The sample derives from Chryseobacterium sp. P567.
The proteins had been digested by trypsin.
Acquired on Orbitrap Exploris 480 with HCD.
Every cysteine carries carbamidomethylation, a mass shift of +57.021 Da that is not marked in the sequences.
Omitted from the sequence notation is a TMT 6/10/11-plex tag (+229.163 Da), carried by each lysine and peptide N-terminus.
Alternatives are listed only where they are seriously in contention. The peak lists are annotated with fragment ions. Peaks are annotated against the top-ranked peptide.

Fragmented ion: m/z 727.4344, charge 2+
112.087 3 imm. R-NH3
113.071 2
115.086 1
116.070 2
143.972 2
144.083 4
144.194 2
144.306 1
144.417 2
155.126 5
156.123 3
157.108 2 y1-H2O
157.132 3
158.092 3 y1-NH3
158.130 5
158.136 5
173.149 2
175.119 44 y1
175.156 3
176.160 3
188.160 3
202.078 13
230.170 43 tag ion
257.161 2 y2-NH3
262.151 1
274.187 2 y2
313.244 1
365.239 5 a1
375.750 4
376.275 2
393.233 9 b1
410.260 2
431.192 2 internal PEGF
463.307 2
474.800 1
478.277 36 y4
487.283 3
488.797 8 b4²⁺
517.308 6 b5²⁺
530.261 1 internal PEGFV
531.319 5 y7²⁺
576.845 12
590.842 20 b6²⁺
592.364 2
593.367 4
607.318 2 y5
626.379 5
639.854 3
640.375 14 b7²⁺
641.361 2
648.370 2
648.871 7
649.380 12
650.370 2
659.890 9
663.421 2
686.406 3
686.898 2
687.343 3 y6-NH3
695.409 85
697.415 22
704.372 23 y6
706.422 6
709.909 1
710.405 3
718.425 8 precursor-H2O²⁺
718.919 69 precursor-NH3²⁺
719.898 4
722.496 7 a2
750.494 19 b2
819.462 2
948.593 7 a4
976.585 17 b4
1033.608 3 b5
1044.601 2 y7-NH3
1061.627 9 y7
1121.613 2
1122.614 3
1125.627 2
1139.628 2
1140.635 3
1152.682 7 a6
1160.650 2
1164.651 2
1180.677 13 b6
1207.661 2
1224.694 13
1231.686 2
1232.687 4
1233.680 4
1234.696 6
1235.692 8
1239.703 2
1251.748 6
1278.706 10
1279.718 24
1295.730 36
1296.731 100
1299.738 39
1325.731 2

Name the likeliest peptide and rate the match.
YKPEGFVR
Chance of being right: 99%

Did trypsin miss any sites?
Missed cleavages: none.